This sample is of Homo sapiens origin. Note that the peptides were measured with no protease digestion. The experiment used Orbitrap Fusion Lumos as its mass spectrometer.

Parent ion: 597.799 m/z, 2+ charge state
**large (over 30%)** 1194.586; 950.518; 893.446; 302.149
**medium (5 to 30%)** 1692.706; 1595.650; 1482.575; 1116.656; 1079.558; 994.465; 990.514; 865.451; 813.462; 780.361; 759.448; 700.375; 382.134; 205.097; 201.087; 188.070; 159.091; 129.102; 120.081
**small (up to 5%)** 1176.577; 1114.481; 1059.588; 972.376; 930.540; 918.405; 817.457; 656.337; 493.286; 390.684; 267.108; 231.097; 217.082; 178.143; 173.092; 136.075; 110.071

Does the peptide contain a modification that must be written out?
Modifications to report: none.

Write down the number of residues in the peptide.
The peptide has 9 residues.

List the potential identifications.
DEHLRELPW [99%]

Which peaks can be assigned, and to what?
y1 +W = 205.097 | y2 +P = 302.149 | y5 +REL = 700.375 | y6 +L = 813.462 | y7 +H = 950.518 | y8 +E = 1079.558 | b3 +DEH = 382.134 | b6 +LRE = 780.361 | b6^2 = 390.684 | b7 +L = 893.446 | a2 = 217.082 | a7 = 865.451 | precursor = 1194.586 | int(EH) = 267.108 | immonium H = 110.071 | immonium W = 159.091